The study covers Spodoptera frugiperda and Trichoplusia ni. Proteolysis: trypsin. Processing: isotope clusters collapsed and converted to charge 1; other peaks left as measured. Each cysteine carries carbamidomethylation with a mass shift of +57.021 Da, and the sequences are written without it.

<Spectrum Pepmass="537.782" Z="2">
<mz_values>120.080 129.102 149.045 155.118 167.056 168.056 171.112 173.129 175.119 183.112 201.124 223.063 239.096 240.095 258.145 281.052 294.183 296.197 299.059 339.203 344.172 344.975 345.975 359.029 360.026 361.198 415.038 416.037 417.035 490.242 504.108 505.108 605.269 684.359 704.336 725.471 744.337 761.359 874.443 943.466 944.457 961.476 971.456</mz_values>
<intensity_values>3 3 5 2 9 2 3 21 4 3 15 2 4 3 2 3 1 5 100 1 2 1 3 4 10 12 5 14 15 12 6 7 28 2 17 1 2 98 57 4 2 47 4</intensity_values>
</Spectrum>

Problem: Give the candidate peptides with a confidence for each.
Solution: LSLGVDEWR
Assignment confidence: 99%

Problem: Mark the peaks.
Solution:
171.112: int LG
173.129: a(2)
175.119: y(1)
183.112: b(2)-H2O
201.124: b(2)
258.145: int SLG
296.197: b(3)-H2O
344.172: y(2)-NH3
361.198: y(2)
490.242: y(3)
605.269: y(4)
704.336: y(5)
744.337: y(6)-NH3
761.359: y(6)
874.443: y(7)
943.466: y(8)-H2O
961.476: y(8)

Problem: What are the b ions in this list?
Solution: b2.